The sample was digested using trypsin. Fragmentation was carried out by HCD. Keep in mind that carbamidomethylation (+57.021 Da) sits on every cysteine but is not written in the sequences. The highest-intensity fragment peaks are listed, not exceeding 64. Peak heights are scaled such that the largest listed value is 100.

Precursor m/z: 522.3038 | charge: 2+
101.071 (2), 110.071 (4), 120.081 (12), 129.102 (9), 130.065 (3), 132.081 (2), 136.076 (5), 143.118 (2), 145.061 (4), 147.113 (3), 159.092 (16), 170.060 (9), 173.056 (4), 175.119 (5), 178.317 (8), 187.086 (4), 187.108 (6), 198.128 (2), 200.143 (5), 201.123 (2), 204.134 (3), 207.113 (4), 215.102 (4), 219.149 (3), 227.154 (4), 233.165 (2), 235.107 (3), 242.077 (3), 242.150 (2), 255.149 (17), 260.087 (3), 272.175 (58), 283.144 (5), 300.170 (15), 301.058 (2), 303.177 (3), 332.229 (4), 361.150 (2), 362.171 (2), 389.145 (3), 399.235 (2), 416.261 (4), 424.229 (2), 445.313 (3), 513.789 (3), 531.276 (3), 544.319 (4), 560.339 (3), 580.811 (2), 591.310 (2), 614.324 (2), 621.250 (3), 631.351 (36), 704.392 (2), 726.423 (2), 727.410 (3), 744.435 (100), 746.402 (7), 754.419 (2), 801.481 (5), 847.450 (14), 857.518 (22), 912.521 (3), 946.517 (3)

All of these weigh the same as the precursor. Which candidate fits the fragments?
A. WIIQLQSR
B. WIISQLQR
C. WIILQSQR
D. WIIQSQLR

(B)
The matched b and y ions number 5 for A, 8 for B, 6 for C and 6 for D.

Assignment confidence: confident, 99%
Fragment ions: 175.119 [y1], 303.177 [y2], 416.261 [y3], 544.319 [y4], 631.351 [y5], 744.435 [y6], 857.518 [y7], 300.170 [b2], 399.235 [y3-NH3], 614.324 [y5-NH3], 726.423 [y6-H2O], 727.410 [y6-NH3], 272.175 [a2], 513.789 [prec-NH3++], 201.123 [internal IS], 242.150 [internal QL], 101.071 [Imm-Q], 159.092 [Imm-W]